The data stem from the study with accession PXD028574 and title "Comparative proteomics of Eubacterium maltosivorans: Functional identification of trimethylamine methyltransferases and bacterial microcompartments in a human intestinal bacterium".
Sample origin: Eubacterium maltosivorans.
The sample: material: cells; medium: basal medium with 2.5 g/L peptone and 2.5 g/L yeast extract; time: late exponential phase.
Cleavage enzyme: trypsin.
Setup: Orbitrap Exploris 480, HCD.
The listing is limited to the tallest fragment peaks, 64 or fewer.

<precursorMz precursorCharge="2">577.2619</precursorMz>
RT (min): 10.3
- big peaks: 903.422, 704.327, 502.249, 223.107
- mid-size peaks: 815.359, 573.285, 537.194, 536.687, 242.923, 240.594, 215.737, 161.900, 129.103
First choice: SYAQMAPEEK
Confidence: very likely, 90%
Mods: none
Monoisotopic mass: 1152.5121 Da
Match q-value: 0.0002
From protein: dITP/XTP pyrophosphatase (CPZ25_017590, A0A4P9CD66)
Order not fixed by the main ion series: S1-Y2, A3-Q4, P7-K10
Identified fragments: 129.103 [y(1)-H2O] | 223.107 [a(2)] | 502.249 [y(4)] | 573.285 [y(5)] | 704.327 [y(6)] | 815.359 [y(7)-NH3] | 903.422 [y(8)]